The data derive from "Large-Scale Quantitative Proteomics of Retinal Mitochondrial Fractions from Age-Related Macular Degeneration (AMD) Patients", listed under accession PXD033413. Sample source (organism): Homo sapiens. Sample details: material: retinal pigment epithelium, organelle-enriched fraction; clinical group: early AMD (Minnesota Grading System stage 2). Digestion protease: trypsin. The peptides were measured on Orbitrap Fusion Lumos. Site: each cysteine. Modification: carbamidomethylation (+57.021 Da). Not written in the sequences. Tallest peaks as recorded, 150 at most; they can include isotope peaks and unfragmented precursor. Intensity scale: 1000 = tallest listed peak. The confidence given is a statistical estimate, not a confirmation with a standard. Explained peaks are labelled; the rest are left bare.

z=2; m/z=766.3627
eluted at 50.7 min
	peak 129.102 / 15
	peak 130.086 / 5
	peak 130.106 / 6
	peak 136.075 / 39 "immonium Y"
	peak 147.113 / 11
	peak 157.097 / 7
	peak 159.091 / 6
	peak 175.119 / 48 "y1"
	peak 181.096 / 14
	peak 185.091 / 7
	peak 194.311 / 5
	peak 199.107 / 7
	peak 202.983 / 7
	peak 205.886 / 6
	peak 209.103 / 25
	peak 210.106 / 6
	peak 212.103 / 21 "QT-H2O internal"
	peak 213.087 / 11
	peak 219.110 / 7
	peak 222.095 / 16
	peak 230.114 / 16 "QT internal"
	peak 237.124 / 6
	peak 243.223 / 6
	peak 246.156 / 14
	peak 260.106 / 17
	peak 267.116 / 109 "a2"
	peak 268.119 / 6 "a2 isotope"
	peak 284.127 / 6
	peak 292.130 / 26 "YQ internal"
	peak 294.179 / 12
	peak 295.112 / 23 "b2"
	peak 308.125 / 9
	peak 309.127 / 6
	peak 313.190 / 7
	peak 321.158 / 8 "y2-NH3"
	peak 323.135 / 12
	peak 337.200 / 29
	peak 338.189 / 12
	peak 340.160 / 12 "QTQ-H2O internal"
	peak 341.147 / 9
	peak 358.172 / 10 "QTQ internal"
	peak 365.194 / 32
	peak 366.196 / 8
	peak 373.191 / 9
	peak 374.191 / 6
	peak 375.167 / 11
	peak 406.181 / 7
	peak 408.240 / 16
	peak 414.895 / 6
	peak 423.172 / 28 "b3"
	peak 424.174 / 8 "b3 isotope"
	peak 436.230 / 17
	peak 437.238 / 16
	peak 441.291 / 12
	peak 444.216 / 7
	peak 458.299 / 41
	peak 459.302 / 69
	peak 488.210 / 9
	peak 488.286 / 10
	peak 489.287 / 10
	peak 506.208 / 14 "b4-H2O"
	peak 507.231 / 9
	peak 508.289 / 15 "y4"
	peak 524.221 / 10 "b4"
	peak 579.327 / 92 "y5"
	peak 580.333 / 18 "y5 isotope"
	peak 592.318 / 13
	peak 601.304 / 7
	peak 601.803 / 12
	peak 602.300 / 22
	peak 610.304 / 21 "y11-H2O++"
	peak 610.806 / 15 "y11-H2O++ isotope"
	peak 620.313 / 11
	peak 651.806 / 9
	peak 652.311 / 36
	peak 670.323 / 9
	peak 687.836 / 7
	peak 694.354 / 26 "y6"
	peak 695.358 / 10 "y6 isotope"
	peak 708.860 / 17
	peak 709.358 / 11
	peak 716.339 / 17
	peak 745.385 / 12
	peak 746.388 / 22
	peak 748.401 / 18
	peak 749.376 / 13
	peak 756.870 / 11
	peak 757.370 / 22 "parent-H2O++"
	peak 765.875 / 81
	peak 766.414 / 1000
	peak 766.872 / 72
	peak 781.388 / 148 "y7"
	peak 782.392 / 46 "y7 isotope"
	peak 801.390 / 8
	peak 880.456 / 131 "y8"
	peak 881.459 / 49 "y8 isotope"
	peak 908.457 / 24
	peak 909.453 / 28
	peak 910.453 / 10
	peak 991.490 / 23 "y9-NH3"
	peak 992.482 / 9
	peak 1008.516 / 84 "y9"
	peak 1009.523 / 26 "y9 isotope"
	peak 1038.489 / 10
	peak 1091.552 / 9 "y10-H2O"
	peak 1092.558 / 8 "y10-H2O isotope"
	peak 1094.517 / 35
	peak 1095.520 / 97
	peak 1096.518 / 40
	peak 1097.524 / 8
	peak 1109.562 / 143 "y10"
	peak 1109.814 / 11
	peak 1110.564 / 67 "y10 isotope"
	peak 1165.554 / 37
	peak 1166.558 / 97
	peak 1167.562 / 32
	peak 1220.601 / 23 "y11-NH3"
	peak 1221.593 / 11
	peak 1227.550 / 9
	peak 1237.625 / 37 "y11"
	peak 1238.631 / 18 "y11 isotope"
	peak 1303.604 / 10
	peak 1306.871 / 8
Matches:
* MYQTQVSDAGLYR, 0.99
Elemental formula: C66H102N18O22S; Monoisotopic mass: 1530.7137 Da; Mass error: -1.8 ppm; Explained intensity: 36%; Protein match: Prostaglandin F2 receptor negative regulator (PTGFRN, Q9P2B2); Protein positions: 642-654; Order not fixed by the main ion series: M1-Y2, G10-Y12